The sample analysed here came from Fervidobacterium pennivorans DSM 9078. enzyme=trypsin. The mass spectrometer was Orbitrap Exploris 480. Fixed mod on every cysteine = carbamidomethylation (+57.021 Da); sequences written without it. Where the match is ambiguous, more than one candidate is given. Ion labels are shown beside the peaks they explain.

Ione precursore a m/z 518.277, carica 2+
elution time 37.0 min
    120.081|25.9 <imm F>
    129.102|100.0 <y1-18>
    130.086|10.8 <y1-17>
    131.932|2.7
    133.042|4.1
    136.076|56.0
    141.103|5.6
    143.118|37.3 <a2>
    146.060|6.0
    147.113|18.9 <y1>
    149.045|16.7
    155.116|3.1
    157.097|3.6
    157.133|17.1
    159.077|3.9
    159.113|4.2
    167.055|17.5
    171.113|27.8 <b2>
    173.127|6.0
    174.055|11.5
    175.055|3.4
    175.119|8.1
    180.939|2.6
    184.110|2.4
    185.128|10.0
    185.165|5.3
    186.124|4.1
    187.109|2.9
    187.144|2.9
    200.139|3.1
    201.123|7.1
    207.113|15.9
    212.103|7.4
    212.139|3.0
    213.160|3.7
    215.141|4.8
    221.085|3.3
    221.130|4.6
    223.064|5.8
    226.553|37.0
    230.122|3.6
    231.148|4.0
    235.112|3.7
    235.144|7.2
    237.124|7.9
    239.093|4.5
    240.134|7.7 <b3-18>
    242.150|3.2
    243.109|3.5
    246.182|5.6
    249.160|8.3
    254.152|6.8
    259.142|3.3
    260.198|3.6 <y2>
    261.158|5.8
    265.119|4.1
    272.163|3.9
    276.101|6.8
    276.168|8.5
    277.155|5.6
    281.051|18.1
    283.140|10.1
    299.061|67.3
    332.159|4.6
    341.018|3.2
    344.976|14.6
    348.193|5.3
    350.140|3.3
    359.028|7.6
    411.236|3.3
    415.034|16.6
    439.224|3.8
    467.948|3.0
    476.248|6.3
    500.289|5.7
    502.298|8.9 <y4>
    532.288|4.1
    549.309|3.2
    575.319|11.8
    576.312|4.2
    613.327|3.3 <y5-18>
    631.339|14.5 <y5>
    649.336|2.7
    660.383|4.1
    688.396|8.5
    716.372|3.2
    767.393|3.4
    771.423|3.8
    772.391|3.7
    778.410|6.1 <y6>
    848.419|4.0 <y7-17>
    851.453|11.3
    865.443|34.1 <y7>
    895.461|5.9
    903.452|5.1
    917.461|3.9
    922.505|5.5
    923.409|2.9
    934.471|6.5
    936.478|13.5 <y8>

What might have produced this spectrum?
{"VASFENQLK": "99%"}

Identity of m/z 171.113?
The ion at m/z 171.113 is b2, corresponding to the first 2 residues (VA), charge 1+.